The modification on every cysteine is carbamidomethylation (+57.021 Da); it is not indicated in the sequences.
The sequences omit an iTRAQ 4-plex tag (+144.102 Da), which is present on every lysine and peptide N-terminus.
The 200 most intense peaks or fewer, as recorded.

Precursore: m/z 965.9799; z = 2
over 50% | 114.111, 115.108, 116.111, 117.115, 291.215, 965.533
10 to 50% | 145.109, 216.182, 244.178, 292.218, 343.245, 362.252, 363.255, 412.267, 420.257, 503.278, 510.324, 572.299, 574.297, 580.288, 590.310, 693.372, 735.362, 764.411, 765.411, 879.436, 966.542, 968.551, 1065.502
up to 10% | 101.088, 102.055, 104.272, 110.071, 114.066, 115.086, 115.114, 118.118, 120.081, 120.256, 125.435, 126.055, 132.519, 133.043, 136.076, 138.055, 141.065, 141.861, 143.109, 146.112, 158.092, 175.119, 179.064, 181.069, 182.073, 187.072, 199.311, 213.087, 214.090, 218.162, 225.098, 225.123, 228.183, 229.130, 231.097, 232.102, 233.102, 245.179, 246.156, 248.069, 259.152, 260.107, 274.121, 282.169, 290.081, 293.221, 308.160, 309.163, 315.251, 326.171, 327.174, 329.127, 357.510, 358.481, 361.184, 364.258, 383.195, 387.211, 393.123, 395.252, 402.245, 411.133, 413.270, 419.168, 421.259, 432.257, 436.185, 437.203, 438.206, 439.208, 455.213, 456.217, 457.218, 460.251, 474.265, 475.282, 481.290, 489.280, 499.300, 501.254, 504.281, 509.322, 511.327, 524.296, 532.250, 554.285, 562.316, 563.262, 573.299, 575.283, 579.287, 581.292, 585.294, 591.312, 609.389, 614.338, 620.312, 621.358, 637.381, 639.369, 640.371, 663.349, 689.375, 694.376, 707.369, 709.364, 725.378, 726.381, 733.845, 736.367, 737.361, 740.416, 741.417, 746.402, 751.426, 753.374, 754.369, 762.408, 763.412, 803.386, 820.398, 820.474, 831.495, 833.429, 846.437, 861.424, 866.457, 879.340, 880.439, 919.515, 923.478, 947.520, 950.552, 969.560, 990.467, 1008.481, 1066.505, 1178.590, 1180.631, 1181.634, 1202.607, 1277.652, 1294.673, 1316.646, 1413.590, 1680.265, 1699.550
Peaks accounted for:
291.22,y1
420.26,y2
580.29,y3
693.37,y4
764.41,y5
879.44,y6
1008.48,y7
1065.50,y8
1178.59,y9
244.18,b1
343.25,b2
503.28,b3
590.31,b4
753.37,b5
866.46,b6
923.48,b7
402.25,y2-18
563.26,y3-17
746.40,y5-18
861.42,y6-18
990.47,y7-18
572.30,b4-18
735.36,b5-18
216.18,a1
315.25,a2
475.28,a3
562.32,a4
725.38,a5
187.07,internal GE
248.07,internal CS
260.11,internal VC
274.12,internal LC
290.08,internal CE
393.12,internal CSY-18
411.13,internal CSY
102.06,immonium E
133.04,immonium C(cam)
136.08,immonium Y
145.11,cleaved tag
114.11,reporter
115.11,reporter
115.11,reporter
116.11,reporter
117.12,reporter
118.12,reporter 13C
146.11,cleaved tag 13C
245.18,b1 13C
292.22,y1 13C
293.22,y1 13C2
421.26,y2 13C
504.28,b3 13C
573.30,b4-18 13C
581.29,y3 13C
591.31,b4 13C
694.38,y4 13C
726.38,a5 13C
736.37,b5-18 13C
765.41,y5 13C
880.44,y6 13C
1066.51,y8 13C
Proposed peptides: {"VVCSYLGEN(deam)ALCEK": "very strong, 99%"}
Molecular formula: C77[13C]6H135N19[15N]2O27S2; Calculated mass: 1929.9420 Da; Intensity explained: 61%; Bond coverage: 13 of 13; Neutral mass: 1929.945 Da; Stretches of unproven order: none

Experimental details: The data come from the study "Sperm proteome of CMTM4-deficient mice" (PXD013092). Sampled organism(s): Mus musculus. Sample conditions: material: sperm; itraq mix: Cmtm4 knockout and wild type. Protein digestion was performed with trypsin. The mass spectrometer was Q Exactive.